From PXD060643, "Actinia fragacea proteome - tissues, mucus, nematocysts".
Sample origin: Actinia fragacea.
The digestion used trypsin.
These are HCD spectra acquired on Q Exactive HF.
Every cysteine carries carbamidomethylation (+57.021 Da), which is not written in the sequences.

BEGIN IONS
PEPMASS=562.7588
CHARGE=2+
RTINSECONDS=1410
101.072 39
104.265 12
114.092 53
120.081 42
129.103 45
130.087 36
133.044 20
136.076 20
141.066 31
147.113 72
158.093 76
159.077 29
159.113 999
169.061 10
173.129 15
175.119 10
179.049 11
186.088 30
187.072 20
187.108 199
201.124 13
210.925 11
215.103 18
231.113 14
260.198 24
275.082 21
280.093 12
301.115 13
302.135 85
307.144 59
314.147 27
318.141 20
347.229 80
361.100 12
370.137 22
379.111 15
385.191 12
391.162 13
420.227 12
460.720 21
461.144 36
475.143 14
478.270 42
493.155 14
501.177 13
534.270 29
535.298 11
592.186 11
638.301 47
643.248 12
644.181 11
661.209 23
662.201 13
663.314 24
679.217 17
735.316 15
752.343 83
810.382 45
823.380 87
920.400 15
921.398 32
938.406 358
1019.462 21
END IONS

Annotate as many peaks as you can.
a2 (159.113) | y8 (938.406) | b2 (187.108) | y7 (823.380) | b3 (302.135) | y6 (752.343) | y3 (347.229) | AN-CO internal (158.093) | y1 (147.113) | y5 (638.301) | y1-H2O (129.103) | y4 (478.270) | DANC internal (461.144) | y1-NH3 (130.087) | AN internal (186.088) | DA-CO internal (159.077) | y2 (260.198) | NC internal (275.082) | y9-H2O (1019.462) | DA internal (187.072) | Imm-C(cam) (133.044) | VD internal (215.103) | y6-NH3 (735.316) | SI-CO internal (173.129) | CMS internal (379.111) | y8-H2O (920.400) | NCMS internal (493.155) | DAN internal (301.115) | SI internal (201.124) | CMS-H2O internal (361.100)

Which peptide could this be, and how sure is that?
1. SVDANCMSIK [99%]

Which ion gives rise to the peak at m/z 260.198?
It is y2 at m/z 260.198: the last 2 residues (IK), charge 1+.

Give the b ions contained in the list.
b2 and b3.